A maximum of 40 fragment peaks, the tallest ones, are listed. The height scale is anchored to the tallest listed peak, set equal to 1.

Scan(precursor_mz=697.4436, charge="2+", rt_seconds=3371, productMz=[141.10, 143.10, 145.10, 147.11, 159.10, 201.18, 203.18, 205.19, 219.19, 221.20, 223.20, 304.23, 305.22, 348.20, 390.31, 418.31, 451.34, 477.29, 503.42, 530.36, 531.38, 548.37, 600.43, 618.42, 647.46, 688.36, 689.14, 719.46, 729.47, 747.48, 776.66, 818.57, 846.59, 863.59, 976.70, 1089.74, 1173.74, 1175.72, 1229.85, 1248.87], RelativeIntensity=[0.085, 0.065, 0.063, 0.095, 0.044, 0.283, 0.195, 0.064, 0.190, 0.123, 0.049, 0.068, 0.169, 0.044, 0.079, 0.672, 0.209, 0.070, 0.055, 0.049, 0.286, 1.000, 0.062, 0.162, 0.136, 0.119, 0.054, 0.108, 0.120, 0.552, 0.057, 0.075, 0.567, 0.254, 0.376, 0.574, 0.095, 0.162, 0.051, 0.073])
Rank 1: (+304.21)-LLSEVPK(+304.21)
Confidence: 99%
Elemental formula: C50[13C]14H112N14[15N]2O17
Precursor mass error: -5.4 ppm
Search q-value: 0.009
Protein match: 40S ribosomal protein S25 (VitviT2T_019737, A0ABY9D3M8)
Species: Vitis vinifera
Residues the ladder does not order: none
Ion assignments: 390.31 a1, 418.31 b1, 451.34 y1, 503.42 a2, 530.36 y2-H2O, 531.38 b2, 548.37 y2, 600.43 b3-H2O, 618.42 b3, 647.46 y3, 688.36 p-H2O++, 719.46 a4, 729.47 b4-H2O, 747.48 b4, 776.66 y4, 818.57 a5, 846.59 b5, 863.59 y5, 976.70 y6

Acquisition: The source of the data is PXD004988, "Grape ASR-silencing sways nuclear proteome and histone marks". The sample comes from Vitis vinifera. Sample conditions: strain: 41B embryogenic cell line; material: nuclei of embryogenic suspension cells; medium: half-strength MS medium with glycerol, maltose and naphthoxyacetic acid; extract: NaCl fraction (nucleosolic proteins); itraq mix: wild type (4 channels) and VvMSA-RNAi (4 channels). Digestion enzyme: trypsin. These spectra were measured on LTQ Orbitrap Velos. Fragment m/z values are accurate only to about 0.5.